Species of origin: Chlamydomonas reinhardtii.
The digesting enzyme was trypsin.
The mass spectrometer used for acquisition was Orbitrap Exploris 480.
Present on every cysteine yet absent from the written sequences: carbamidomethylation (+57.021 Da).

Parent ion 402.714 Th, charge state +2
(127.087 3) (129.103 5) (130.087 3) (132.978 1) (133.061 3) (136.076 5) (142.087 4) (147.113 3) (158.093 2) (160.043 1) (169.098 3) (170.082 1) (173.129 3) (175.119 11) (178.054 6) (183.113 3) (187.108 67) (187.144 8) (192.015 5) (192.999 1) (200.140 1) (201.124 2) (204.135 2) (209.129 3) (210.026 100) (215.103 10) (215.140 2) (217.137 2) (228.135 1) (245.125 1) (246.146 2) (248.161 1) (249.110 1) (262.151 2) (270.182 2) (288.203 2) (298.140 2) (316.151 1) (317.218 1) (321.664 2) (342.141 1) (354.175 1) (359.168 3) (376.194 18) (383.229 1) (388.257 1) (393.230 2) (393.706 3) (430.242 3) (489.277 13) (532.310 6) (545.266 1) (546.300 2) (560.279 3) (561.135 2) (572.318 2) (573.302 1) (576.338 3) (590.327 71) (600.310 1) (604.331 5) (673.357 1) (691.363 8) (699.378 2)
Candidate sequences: {"DVTINSR": 0.99}
PTMs: none | Matched intensity: 52% | Bonds covered: 5 of 6 | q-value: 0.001 | Protein: Photosystem II stability/assembly factor (CHLRE_06g273700v5, A0A2K3DNI1) | Protein positions: 322-328 | Protein's organism: Chlamydomonas reinhardtii | Precursor neutral mass: 803.413 Da
Peak annotations: y1 175.119 | y2 262.151 | y3 376.194 | y4 489.277 | y5 590.327 | b2 215.103 | b3 316.151 | y1-NH3 158.093 | y2-NH3 245.125 | y3-NH3 359.168 | y5-H2O 572.318 | y5-NH3 573.302 | b3-H2O 298.140 | a2 187.108 | precursor-H2O^2 393.706 | internal VT-CO 173.129 | internal VT-H2O 183.113 | internal TI-CO 187.144 | internal IN-CO 200.140 | internal VT 201.124 | internal TI 215.140 | internal IN 228.135